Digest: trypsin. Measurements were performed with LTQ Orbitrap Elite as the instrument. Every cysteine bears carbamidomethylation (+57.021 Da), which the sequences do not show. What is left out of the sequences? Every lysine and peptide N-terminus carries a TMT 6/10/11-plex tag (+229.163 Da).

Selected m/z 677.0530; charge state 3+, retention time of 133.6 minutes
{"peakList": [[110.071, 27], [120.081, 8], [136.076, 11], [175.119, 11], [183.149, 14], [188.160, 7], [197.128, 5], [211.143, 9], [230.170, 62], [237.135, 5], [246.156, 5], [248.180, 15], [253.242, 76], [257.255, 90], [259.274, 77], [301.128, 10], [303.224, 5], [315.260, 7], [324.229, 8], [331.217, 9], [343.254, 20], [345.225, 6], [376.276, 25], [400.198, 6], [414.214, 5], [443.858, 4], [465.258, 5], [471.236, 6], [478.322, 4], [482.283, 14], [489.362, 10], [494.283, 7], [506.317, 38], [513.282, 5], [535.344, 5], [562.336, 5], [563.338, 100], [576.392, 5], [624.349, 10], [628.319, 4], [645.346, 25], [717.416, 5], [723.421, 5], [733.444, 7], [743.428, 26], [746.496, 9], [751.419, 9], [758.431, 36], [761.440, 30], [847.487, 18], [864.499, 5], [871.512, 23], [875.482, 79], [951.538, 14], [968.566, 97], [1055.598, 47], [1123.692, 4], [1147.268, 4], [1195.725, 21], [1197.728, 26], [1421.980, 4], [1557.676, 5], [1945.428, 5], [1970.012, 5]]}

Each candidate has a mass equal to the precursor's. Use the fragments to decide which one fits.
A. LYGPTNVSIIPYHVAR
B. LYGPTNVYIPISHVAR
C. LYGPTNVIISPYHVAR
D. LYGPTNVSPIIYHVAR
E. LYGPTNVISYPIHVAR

LYGPTNVSPIIYHVAR, candidate D. Per candidate, the matched b and y ions number 12 for A, 10 for B, 11 for C, 14 for D and 10 for E.

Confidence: almost certain
What each peak is:
175.119 → y1
246.156 → y2
345.225 → y3
482.283 → y4
645.346 → y5
758.431 → y6
871.512 → y7
968.566 → y8
1055.598 → y9
343.254 → b1
506.317 → b2
563.338 → b3
761.440 → b5
875.482 → b6
465.258 → y4-NH3
628.319 → y5-NH3
951.538 → y8-NH3
743.428 → b5-H2O
315.260 → a1
478.322 → a2
535.344 → a3
733.444 → a5
847.487 → a6
183.149 → internal-PI-CO
211.143 → internal-PI
237.135 → internal-HV
301.128 → internal-YH
324.229 → internal-PII
400.198 → internal-YHV
414.214 → internal-IYH
471.236 → internal-YHVA
513.282 → internal-IYHV
624.349 → internal-PIIYH
723.421 → internal-PIIYHV
110.071 → Imm-H
136.076 → Imm-Y
230.170 → intact tag